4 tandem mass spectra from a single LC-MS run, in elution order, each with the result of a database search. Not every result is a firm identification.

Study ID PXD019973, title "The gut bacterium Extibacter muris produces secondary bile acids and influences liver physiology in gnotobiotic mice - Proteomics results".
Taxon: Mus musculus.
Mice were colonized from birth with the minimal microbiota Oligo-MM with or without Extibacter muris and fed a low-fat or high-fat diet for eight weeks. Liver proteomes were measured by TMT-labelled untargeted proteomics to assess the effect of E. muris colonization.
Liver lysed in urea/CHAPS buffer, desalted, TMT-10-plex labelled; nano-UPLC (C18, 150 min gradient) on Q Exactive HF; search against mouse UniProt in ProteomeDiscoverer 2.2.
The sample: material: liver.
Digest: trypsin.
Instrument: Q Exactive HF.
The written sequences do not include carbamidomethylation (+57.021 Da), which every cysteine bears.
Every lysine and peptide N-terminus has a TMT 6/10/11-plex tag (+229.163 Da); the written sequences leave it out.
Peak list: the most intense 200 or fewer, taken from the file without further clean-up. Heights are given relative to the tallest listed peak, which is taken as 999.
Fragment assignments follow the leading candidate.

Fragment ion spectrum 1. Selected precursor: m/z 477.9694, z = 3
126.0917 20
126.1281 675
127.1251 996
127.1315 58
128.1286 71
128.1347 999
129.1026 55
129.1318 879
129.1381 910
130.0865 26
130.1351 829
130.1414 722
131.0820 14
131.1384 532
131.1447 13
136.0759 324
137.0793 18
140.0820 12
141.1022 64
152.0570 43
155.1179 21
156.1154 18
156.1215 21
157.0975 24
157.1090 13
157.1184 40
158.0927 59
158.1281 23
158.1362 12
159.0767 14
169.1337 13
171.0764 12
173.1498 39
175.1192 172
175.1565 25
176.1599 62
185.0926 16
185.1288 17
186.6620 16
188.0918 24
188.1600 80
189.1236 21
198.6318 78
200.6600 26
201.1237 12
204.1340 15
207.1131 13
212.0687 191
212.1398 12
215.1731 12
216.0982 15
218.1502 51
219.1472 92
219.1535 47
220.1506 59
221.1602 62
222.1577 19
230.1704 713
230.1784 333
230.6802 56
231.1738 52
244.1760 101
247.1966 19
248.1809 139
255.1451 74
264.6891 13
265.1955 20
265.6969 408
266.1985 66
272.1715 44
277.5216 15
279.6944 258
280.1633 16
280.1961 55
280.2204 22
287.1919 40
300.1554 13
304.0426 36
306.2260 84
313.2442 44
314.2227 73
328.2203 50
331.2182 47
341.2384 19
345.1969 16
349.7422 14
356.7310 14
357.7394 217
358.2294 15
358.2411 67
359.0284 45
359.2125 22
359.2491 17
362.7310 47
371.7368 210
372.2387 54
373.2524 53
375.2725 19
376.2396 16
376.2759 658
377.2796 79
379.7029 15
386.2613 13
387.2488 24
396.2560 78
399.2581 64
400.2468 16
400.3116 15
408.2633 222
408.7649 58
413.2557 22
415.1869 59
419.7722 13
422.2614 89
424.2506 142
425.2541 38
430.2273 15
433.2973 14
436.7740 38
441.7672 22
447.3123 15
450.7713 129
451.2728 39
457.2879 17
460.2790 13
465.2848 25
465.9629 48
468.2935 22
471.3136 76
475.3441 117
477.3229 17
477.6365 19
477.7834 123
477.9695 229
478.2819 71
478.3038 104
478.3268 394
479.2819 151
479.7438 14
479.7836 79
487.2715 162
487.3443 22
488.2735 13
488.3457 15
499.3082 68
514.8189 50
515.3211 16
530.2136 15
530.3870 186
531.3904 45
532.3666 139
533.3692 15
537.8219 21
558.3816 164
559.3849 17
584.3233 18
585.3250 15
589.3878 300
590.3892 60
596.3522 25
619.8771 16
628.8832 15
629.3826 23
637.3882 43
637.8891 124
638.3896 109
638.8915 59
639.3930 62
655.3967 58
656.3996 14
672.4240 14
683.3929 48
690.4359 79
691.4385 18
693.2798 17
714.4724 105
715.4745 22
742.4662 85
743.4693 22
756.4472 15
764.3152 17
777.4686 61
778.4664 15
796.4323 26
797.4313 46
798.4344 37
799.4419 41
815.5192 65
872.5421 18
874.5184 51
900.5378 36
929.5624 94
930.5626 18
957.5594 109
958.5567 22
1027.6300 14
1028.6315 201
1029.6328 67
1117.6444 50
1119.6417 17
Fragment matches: nothing assigned
Likeliest peptide: unknown

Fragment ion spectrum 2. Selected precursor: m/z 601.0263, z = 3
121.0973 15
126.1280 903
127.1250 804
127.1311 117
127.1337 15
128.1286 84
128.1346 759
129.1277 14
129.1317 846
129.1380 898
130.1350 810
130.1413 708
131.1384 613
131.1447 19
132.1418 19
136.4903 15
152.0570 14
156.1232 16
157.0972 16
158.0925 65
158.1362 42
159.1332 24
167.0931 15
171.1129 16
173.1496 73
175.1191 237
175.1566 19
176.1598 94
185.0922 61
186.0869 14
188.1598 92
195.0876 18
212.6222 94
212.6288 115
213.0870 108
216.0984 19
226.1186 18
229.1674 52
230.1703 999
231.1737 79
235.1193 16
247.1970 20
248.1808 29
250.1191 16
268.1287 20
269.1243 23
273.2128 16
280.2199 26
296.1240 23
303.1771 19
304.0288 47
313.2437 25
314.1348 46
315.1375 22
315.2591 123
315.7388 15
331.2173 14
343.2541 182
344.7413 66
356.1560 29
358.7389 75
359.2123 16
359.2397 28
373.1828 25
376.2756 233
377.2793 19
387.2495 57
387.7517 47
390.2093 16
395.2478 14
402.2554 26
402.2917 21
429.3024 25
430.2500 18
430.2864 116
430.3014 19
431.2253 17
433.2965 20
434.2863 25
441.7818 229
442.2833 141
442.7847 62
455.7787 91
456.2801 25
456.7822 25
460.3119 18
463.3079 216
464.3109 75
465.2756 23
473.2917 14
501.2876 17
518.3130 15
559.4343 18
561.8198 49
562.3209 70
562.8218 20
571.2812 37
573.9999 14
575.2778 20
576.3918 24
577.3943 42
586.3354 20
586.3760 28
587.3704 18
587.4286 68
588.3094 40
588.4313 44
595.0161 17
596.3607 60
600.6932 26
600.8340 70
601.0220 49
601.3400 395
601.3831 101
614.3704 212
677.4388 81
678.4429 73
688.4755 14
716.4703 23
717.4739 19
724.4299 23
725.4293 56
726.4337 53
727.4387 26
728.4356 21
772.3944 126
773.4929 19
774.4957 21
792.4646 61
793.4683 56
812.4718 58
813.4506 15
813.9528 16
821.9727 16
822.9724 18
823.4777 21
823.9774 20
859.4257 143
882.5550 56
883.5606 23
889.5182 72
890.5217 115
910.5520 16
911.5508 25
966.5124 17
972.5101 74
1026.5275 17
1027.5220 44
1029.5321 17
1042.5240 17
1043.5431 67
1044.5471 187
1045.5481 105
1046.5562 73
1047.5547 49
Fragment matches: 230.1703 whole tag, 126.1280 reporter, 129.1380 reporter, 129.1317 reporter, 130.1350 reporter, 127.1250 reporter, 128.1346 reporter, 130.1413 reporter, 131.1384 reporter, 376.2756 y1, 463.3079 y2, 127.1311 reporter, 890.5217 y6 isotope, 455.7787 b4++, 128.1286 reporter, 677.4388 y4, 231.1737 whole tag isotope, 358.7389 b2++, 464.3109 y2 isotope, 678.4429 y4 isotope, 889.5182 y6, 562.3209 b6++ isotope, 587.4286 b1, 792.4646 y5, 387.2495 b3++, 882.5550 a4, 793.4683 y5 isotope, 561.8198 b6++, 387.7517 b3++ isotope, 588.4313 b1 isotope, 577.3943 y3 isotope, 359.2397 b2++ isotope, 456.7822 b4++ 2nd isotope, 911.5508 b4 isotope, 456.2801 b4++ isotope, 576.3918 y3, 716.4703 b2, 883.5606 a4 isotope, 774.4957 b3 isotope, 562.8218 b6++ 2nd isotope, 717.4739 b2 isotope, 773.4929 b3, 132.1418 reporter isotope, 131.1447 reporter, 377.2793 y1 isotope, 559.4343 a1, 910.5520 b4, 127.1337 reporter, 688.4755 a2, 129.1277 reporter
Likeliest peptide: KEGHPDTLSK selected as M+2 - 99%

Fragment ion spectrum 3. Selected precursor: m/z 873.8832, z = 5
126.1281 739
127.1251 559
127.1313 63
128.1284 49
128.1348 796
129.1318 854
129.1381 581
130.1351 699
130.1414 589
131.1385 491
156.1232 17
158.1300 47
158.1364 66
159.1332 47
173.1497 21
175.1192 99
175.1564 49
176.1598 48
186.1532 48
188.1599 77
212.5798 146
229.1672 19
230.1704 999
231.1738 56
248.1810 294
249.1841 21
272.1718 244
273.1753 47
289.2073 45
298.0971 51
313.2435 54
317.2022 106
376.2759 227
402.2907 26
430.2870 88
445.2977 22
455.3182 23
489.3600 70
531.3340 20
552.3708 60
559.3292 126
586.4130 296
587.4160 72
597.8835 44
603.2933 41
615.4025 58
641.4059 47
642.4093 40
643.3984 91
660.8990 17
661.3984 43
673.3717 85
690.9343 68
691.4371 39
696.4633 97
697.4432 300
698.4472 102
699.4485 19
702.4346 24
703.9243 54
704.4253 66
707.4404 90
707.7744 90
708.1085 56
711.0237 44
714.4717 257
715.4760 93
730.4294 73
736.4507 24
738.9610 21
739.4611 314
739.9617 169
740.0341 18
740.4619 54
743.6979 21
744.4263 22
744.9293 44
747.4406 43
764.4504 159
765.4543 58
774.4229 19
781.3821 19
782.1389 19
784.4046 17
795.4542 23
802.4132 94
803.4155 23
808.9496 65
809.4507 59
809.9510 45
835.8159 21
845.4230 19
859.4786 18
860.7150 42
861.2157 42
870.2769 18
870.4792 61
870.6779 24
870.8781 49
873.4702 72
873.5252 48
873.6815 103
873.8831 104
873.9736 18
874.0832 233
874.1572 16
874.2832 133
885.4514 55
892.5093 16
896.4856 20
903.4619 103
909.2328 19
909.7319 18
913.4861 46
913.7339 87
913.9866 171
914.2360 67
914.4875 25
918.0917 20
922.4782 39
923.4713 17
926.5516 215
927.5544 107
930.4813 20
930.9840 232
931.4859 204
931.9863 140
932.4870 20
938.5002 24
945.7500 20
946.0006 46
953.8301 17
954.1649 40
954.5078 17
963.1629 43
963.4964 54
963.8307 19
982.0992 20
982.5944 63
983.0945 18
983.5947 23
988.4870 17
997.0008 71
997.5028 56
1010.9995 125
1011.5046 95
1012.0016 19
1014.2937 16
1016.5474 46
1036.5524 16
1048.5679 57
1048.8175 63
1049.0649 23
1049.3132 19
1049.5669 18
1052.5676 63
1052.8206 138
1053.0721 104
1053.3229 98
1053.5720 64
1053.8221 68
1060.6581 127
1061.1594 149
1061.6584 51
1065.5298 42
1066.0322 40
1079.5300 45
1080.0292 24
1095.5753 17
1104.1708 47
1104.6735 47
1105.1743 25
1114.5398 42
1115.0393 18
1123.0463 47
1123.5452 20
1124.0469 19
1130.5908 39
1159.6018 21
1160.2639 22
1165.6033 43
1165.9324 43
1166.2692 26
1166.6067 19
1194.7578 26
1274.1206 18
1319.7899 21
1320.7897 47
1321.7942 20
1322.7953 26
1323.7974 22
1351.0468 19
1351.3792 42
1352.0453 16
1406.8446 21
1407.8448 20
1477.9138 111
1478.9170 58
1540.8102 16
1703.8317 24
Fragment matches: 230.1704 whole tag, 129.1318 reporter, 128.1348 reporter, 126.1281 reporter, 130.1351 reporter, 130.1414 reporter, 129.1381 reporter, 127.1251 reporter, 131.1385 reporter, 739.4611 y9++, 697.4432 y4-NH3, 586.4130 y3, 714.4717 y4, 874.0832 precursor^5 2nd isotope, 930.9840 b12++, 376.2759 y1, 926.5516 y6, 931.4859 b12++ isotope, 739.9617 y9++ isotope, 764.4504 internal PPKPD, 1061.1594 y13++ isotope, 931.9863 b12++ 2nd isotope, 874.2832 precursor^5 3rd isotope, 1060.6581 y13++, 559.3292 b3, 1010.9995 b13++, 1477.9138 y9, 927.5544 y6 isotope, 317.2022 b1, 873.8831 precursor^5 isotope, 873.6815 precursor^5, 903.4619 b6, 698.4472 y4-NH3 isotope, 696.4633 y4-H2O, 1011.5046 b13++ isotope, 802.4132 b5, 715.4760 y4 isotope, 643.3984 internal PTSK, 707.7744 y13+++ isotope, 707.4404 y13+++, 430.2870 b2, 673.3717 b4, 587.4160 y3 isotope, 489.3600 y2, 690.9343 y8++, 808.9496 b10++, 127.1313 reporter, 870.4792 precursor-NH3^5 isotope, 552.3708 internal KPP, 809.4507 b10++ isotope, 1478.9170 y9 isotope, 765.4543 internal PPKPD isotope, 231.1738 whole tag isotope, 708.1085 y13+++ 2nd isotope, 885.4514 b6-H2O, 740.4619 y9++ 2nd isotope, 963.4964 b19+++ isotope, 298.0971 internal CH, 1061.6584 y13++ 2nd isotope, 870.8781 precursor-NH3^5 3rd isotope, 128.1284 reporter, 1104.1708 y14++, 641.4059 y11+++, 1104.6735 y14++ isotope, 1123.0463 b15++, 1016.5474 b7, 809.9510 b10++ 2nd isotope, 1079.5300 b14++, 289.2073 a1, 744.9293 b9++ isotope, 963.1629 b19+++, 1114.5398 b15-NH3++, 922.4782 b12-NH3++, 1130.5908 b8, 691.4371 y8++ isotope, 402.2907 a2, 1105.1743 y14++ 2nd isotope, 736.4507 y14+++, 1080.0292 b14++ isotope, 870.6779 precursor-NH3^5 2nd isotope, 455.3182 internal KP, 803.4155 b5 isotope, 795.4542 internal PKPDQ, 744.4263 b9++, 445.2977 internal SK, 932.4870 b12++ 3rd isotope, 918.0917 y10++, 531.3340 a3, 1123.5452 b15++ isotope, 782.1389 y15+++, 1124.0469 b15++ 2nd isotope, 699.4485 y4-NH3 2nd isotope, 781.3821 b16+++, 774.4229 a5, 963.8307 b19+++ 2nd isotope, 1012.0016 b13++ 2nd isotope, 870.2769 precursor-NH3^5, 1115.0393 b15-NH3++ isotope, 784.4046 b5-H2O, 892.5093 internal PPKPDQ
Likeliest peptide: SLENETLNKEEDCHSPTSKPPKPDQPLK selected as M+1 - 99%

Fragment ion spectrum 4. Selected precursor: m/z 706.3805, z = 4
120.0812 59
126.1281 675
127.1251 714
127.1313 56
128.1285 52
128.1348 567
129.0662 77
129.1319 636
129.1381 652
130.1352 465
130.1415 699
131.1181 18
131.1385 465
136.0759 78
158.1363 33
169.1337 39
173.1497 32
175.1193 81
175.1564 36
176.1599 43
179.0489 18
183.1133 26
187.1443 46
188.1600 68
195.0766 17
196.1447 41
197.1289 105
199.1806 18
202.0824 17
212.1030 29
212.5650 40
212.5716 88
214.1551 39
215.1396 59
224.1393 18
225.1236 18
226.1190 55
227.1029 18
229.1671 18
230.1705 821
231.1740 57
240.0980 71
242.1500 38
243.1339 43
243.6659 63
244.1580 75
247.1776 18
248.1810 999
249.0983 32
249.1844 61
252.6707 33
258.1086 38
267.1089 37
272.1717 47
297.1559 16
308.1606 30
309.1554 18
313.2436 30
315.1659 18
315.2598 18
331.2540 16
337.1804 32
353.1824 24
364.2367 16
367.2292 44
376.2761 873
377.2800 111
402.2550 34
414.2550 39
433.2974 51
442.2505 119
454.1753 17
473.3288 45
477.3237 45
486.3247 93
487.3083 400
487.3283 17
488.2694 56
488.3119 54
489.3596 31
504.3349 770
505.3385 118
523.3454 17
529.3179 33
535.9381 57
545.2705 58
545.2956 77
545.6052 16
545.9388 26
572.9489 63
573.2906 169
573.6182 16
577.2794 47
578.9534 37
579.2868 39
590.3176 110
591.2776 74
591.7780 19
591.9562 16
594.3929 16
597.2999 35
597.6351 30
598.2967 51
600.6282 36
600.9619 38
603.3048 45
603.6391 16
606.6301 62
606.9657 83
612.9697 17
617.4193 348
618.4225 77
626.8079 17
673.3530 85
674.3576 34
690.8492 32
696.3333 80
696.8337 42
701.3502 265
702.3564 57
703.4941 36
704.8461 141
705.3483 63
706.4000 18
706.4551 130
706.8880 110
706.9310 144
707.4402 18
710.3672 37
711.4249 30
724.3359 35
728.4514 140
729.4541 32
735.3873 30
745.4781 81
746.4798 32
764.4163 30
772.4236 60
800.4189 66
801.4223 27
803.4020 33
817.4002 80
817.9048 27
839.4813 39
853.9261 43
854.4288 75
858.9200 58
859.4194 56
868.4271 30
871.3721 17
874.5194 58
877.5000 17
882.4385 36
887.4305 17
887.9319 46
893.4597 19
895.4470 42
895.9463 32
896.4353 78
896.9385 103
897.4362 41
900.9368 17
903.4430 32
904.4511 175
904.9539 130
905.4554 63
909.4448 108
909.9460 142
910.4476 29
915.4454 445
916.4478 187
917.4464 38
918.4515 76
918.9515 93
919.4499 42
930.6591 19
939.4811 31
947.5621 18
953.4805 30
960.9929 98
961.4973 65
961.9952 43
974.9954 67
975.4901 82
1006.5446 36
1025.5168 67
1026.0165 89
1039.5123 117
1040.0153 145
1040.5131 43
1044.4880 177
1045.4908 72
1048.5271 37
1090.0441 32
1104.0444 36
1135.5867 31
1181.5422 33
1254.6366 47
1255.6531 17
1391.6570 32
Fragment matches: 376.2761 y1, 230.1705 whole tag, 504.3349 y2, 127.1251 reporter, 130.1415 reporter, 126.1281 reporter, 129.1381 reporter, 129.1319 reporter, 128.1348 reporter, 130.1352 reporter, 131.1385 reporter, 915.4454 b6, 487.3083 y2-NH3, 617.4193 y3, 701.3502 b4, 916.4478 b6 isotope, 1044.4880 b7, 573.2906 b3, 1040.0153 b16++ isotope, 909.9460 b14-H2O++ isotope, 728.4514 y4-NH3, 442.2505 b2, 505.3385 y2 isotope, 1039.5123 b16++, 377.2800 y1 isotope, 909.4448 b14-H2O++, 197.1289 internal TL-H2O, 918.9515 b14++ isotope, 486.3247 y2-H2O, 673.3530 a4, 975.4901 b15++ isotope, 745.4781 y4, 696.3333 b10-NH3++, 817.4002 b12++, 618.4225 y3 isotope, 545.2956 a3, 918.4515 b14++, 244.1580 y2-NH3++, 591.2776 b8++, 1045.4908 b7 isotope, 240.0980 internal EQ-H2O, 974.9954 b15++, 800.4189 b5, 772.4236 a5, 215.1396 internal TL, 874.5194 y5, 858.9200 b13-H2O++, 545.2705 b12+++, 702.3564 b4 isotope, 231.1740 whole tag isotope, 859.4194 b13-H2O++ isotope, 127.1313 reporter, 226.1190 internal PQ, 488.3119 y2-NH3 isotope, 128.1285 reporter, 187.1443 internal TL-CO, 243.1339 internal LE, 1040.5131 b16++ 2nd isotope, 919.4499 b14++ 2nd isotope, 696.8337 b10-NH3++ isotope, 579.2868 b13+++ isotope, 414.2550 a2, 214.1551 internal QL-CO, 258.1086 internal EQ, 242.1500 internal QL, 917.4464 b6 2nd isotope, 578.9534 b13+++, 267.1089 internal EH, 674.3576 a4 isotope, 1181.5422 b8, 252.6707 y2++, 746.4798 y4 isotope, 729.4541 y4-NH3 isotope, 1391.6570 b10-NH3, 249.0983 internal EH-H2O, 910.4476 b14-H2O++ 2nd isotope, 817.9048 b12++ isotope, 801.4223 b5 isotope, 545.9388 b12+++ 2nd isotope, 591.7780 b8++ isotope, 225.1236 internal LE-H2O, 487.3283 y2-H2O isotope, 545.6052 b12+++ isotope
Likeliest peptide: Q[-17.0265]TMQVDEHARPQTTLEQLQK - 40%; or QTMQ[-17.0265]VDEHARPQTTLEQLQK - 35%
Too few site-determining ions to place the modification firmly.